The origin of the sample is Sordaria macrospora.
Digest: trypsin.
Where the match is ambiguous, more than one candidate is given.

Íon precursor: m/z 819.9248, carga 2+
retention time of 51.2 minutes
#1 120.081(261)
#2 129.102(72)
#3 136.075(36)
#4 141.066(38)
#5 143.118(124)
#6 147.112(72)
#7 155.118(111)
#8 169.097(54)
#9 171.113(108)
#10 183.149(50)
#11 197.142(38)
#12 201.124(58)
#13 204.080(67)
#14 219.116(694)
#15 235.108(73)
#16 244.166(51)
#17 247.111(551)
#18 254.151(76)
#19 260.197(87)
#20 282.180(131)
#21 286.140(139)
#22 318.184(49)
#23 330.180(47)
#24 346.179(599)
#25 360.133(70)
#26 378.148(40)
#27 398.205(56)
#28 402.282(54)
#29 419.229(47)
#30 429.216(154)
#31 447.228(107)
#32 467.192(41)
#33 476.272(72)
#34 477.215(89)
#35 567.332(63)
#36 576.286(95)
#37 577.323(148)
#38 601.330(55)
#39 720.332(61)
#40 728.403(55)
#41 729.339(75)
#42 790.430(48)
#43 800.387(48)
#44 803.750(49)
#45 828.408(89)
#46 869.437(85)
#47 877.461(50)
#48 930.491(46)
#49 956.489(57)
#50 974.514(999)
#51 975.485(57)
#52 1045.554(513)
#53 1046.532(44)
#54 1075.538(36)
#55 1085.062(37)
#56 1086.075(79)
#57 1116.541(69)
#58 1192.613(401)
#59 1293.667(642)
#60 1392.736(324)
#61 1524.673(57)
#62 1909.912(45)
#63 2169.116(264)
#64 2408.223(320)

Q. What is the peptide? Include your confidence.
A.
* M[Oxidation]VVTFAPSNVTTEVK	99%

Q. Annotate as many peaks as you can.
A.
120.081 imm F
129.102 y1-H2O+
147.112 y1+
169.097 internal AP
201.124 internal VT
219.116 a2+
247.111 b2+
282.180 b3-CH4SO+
318.184 a3+
346.179 b3+
398.205 internal PSNV
419.229 a4+
429.216 b4-H2O+
447.228 b4+
476.272 y4+
576.286 b5-H2O+
577.323 y5+
601.330 b6-CH4SO+
790.430 y7+
877.461 y8+
974.514 y9+
1045.554 y10+
1192.613 y11+
1293.667 y12+
1392.736 y13+

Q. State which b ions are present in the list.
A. b2, b3 and b4.